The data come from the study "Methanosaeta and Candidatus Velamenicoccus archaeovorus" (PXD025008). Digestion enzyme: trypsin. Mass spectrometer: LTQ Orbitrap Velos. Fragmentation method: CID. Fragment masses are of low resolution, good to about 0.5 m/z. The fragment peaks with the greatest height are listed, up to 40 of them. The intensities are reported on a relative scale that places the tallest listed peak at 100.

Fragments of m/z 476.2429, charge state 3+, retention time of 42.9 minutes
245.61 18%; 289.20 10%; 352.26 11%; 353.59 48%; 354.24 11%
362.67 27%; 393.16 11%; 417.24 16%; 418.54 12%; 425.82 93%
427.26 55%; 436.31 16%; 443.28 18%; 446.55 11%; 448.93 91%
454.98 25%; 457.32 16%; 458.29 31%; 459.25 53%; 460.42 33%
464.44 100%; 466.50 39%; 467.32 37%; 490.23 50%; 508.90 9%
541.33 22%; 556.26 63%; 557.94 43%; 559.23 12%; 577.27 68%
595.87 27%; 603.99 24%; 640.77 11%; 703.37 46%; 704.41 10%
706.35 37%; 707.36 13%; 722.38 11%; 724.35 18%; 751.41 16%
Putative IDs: {"KAQDLFM(+15.99)SPAFR": "very strong"}
Chemical formula: C64H99N17O18S
Intensity explained: 37%
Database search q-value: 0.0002
Observed mass: 1425.707 Da
Order not fixed by the main ion series: K1-D4, A10-R12
Labelled peaks:
245.61 18% [y4(2+)]; 289.20 10% [y5(2+)]; 352.26 11% [b6(2+)]; 353.59 48% [?]; 354.24 11% [?]
362.67 27% [y6(2+)]; 393.16 11% [y3]; 417.24 16% [?]; 418.54 12% [?]; 425.82 93% [b7(2+)]
427.26 55% [?]; 436.31 16% [y7(2+)]; 443.28 18% [b4]; 446.55 11% [?]; 448.93 91% [?]
454.98 25% [?]; 457.32 16% [?]; 458.29 31% [?]; 459.25 53% [?]; 460.42 33% [?]
464.44 100% [?]; 466.50 39% [?]; 467.32 37% [?]; 490.23 50% [y4]; 508.90 9% [b9-H2O(2+)]
541.33 22% [?]; 556.26 63% [b5]; 557.94 43% [?]; 559.23 12% [?]; 577.27 68% [y5]
595.87 27% [?]; 603.99 24% [?]; 640.77 11% [?]; 703.37 46% [b6]; 704.41 10% [b6 M+1]
706.35 37% [?]; 707.36 13% [?]; 722.38 11% [?]; 724.35 18% [y6]; 751.41 16% [?]